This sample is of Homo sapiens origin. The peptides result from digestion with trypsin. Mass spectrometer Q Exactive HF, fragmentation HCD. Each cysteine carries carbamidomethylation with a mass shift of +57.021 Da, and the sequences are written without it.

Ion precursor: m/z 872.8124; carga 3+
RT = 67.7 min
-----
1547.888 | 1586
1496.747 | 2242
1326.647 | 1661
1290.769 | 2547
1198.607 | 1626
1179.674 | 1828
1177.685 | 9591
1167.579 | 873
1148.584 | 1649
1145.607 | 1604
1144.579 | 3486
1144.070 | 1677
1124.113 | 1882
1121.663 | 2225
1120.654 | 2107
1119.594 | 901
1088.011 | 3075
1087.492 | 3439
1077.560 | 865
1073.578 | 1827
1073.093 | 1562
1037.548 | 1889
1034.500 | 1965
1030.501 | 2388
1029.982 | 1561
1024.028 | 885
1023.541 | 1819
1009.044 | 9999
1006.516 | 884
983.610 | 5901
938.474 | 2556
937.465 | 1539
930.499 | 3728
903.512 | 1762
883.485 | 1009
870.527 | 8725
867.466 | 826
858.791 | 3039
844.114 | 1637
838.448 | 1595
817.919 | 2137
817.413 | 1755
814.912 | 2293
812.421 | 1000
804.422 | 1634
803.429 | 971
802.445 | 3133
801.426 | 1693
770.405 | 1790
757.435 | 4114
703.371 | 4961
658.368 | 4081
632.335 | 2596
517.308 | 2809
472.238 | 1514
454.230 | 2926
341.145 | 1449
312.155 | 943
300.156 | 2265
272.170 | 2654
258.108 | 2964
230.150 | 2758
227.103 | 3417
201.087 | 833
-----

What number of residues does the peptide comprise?
Peptide length = 24 residues.

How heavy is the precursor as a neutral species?
M = (m/z − 1.00728) × 3 = 2615.415 Da.

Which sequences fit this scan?
IGEATKPDGTVEQIGHILVSWLPR (prob. 99%)

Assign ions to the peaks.
y2 = 272.170, y5 = 658.368, y6 = 757.435, y7 = 870.527, y8 = 983.610, y9 = 1120.654, y10 = 1177.685, y11 = 1290.769, y13 = 1547.888, y18^2 = 1009.044, y19^2 = 1073.093, b3 = 300.156, b5 = 472.238, b8 = 812.421, b12 = 1198.607, b13 = 1326.647, b15 = 1496.747, b16^2 = 817.413, b18^2 = 930.499, b20^2 = 1023.541, b5-H2O = 454.230, int(EA) = 201.087, int(TK) = 230.150, int(EQ) = 258.108, b16^2+i = 817.919, y9+i = 1121.663

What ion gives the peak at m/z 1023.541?
The peak at m/z 1023.541 belongs to b20^2, i.e. the first 20 residues (IGEATKPDGTVEQIGHILVS), charge 2+.

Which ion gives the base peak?
The peak at m/z 1009.044 is y18^2: the last 18 residues (PDGTVEQIGHILVSWLPR), charge 2+.